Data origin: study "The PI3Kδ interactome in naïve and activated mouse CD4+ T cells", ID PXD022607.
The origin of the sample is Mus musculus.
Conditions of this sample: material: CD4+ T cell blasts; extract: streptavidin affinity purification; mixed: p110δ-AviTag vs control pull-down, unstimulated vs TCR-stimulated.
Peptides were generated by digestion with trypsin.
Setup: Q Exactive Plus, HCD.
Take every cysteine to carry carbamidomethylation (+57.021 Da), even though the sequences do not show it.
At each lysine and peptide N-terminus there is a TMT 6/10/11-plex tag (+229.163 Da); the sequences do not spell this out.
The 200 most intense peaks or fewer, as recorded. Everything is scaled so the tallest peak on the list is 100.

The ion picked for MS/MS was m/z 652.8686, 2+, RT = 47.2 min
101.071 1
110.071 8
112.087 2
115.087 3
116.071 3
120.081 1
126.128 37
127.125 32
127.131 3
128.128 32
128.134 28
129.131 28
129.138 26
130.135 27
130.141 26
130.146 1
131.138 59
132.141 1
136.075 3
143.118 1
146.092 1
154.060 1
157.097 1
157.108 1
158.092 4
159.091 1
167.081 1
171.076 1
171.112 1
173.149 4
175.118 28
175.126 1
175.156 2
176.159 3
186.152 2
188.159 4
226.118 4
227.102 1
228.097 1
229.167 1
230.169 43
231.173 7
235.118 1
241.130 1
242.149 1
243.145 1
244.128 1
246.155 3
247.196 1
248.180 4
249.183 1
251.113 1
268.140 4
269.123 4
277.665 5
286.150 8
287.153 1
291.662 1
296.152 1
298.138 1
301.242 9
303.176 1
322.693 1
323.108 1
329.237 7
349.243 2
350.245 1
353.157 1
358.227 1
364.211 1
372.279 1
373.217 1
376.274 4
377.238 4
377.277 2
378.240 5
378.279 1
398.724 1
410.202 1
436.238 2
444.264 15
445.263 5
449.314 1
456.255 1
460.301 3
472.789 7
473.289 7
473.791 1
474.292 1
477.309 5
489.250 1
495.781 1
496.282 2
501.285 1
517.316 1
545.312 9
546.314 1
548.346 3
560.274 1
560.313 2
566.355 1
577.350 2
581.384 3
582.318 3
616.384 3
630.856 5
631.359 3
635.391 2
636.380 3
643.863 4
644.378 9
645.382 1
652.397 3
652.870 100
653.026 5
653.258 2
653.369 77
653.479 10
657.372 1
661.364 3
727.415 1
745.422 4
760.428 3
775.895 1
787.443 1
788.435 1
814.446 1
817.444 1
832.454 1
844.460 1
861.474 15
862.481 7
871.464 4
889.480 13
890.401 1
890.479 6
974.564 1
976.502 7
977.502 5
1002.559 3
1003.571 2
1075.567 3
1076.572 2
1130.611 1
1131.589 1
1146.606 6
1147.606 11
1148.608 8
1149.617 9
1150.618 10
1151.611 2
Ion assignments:
  175.118 y1 +R
  303.176 y2 +Q
  560.313 y5 +SGI
  661.364 y6 +T
  760.428 y7 +V
  861.474 y8 +T
  976.502 y9 +D
  329.237 b1 +V
  444.264 b2 +D
  545.312 b3 +T
  644.378 b4 +V
  745.422 b5 +T
  832.454 b6 +S
  889.480 b7 +G
  1002.559 b8 +I
  1130.611 b9 +Q
  157.108 y1-18
  158.092 y1-17
  286.150 y2-17
  456.255 y4-17
  727.415 b5-18
  814.446 b6-18
  871.464 b7-18
  301.242 a1
  517.316 a3
  616.384 a4
  974.564 a8
  643.863 precursor-18^2+
  652.870 precursor^2+
  143.118 GI-28 internal
  171.112 GI internal
  242.149 IQ internal
  101.071 Q immonium
  112.087 R-17 immonium
  230.169 cleaved tag
  126.128 reporter ion
  127.125 reporter ion
  127.131 reporter ion
  128.128 reporter ion
  128.134 reporter ion
  129.131 reporter ion
  129.138 reporter ion
  130.135 reporter ion
  130.141 reporter ion
  130.146 reporter ion
  131.138 reporter ion
  132.141 reporter ion 13C
  231.173 cleaved tag 13C
  287.153 y2-17 13C
  546.314 b3 13C
  645.382 b4 13C
  653.369 precursor^2+ 13C
  862.481 y8 13C
  890.479 b7 13C
  977.502 y9 13C
  1003.571 b8 13C
Likeliest peptide: VDTVTSGIQR
Confidence in the match: very high
Mods: only the fixed ones
Elemental formula: C52[13C]4H98N15[15N]O19
Calculated mass: 1303.7299 Da
Bonds covered: 9 of 9
Protein: Shugoshin 2A (Sgo2a, Q7TSY8)
Taxon: Mus musculus